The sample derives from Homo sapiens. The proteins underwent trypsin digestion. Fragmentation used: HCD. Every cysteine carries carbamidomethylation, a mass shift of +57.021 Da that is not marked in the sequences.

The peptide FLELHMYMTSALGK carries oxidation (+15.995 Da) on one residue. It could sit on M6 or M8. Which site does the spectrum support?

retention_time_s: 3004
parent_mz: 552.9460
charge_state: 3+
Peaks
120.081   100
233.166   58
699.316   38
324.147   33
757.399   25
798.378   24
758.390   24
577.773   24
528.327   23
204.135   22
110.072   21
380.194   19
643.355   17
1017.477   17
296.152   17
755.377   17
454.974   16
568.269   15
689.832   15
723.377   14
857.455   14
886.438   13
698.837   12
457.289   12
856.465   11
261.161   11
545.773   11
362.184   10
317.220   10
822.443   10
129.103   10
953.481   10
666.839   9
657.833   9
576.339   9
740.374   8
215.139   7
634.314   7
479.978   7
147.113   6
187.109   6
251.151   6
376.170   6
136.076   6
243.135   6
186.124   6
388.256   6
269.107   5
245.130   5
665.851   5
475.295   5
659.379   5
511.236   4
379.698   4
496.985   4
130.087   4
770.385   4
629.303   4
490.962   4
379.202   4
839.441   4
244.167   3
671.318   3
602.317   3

The location is M8: FLELHMYM[+15.9949]TSALGK. A modification at M8 accounts for y7 at 723.377 and y8 at 886.438, whereas one at M6 does not.

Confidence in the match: 99%
Ion assignments:
* 110.07 = H immonium
* 120.08 = F immonium
* 129.10 = y1-H2O
* 130.09 = y1-NH3
* 136.08 = Y immonium
* 147.11 = y1
* 186.12 = y2-H2O
* 187.11 = y2-NH3
* 204.14 = y2
* 215.14 = internal LE-CO
* 233.17 = a2
* 243.14 = internal LE
* 251.15 = internal LH
* 261.16 = b2
* 269.11 = internal HM
* 317.22 = y3
* 362.18 = internal ELH-H2O
* 380.19 = internal ELH
* 388.26 = y4
* 475.30 = y5
* 511.24 = internal ELHM
* 545.77 = y10-CH4SO++
* 576.34 = y6
* 577.77 = y10++
* 602.32 = y11-CH4SO++
* 634.31 = y11++
* 659.38 = y7-CH4SO
* 666.84 = y12-CH4SO++
* 689.83 = y12-H2O++
* 698.84 = y12++
* 723.38 = y7
* 755.38 = y13++
* 822.44 = y8-CH4SO
* 886.44 = y8
* 953.48 = y9-CH4SO
* 1017.48 = y9